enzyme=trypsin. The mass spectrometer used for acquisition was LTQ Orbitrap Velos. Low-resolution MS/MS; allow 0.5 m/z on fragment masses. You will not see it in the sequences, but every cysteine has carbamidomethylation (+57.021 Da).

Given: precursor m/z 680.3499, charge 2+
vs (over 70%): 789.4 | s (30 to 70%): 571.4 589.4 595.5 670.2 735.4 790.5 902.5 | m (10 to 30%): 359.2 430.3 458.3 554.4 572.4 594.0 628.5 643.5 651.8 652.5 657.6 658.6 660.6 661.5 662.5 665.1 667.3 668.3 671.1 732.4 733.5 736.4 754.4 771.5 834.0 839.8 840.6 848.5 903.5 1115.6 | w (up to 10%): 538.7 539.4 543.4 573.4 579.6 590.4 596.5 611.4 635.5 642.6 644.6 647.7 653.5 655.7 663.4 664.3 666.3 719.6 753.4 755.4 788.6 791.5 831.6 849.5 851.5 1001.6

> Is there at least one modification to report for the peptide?
Yes, modified as follows: methylation on E7.

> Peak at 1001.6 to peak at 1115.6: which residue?
That is a gap of 114.0, so it matches asparagine (N) (residue mass 114.0).

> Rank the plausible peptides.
{"IMNVLGE[Methyl]PVDMK": "probable, 90%"}

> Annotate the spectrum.
y5 = 589.4 | y6 = 732.4 | y7 = 789.4 | y8 = 902.5 | y9 = 1001.6 | y10 = 1115.6 | b3 = 359.2 | b4 = 458.3 | b5 = 571.4 | b6 = 628.5 | b7 = 771.5 | b5-NH3 = 554.4 | b6-NH3 = 611.4 | b7-H2O = 753.4 | b7-NH3 = 754.4 | b8-NH3 = 851.5 | a4 = 430.3 | a5 = 543.4 | y5 isotope = 590.4 | b7-NH3 isotope = 755.4 | y7 isotope = 790.5 | y8 isotope = 903.5

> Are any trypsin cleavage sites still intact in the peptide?
Missed sites: 0.

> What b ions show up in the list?
b3, b4, b5, b6 and b7.

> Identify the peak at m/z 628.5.
m/z 628.5, ion b6, the first 6 residues (IMNVLG), charge 1+.

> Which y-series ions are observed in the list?
y5, y6, y7, y8, y9 and y10.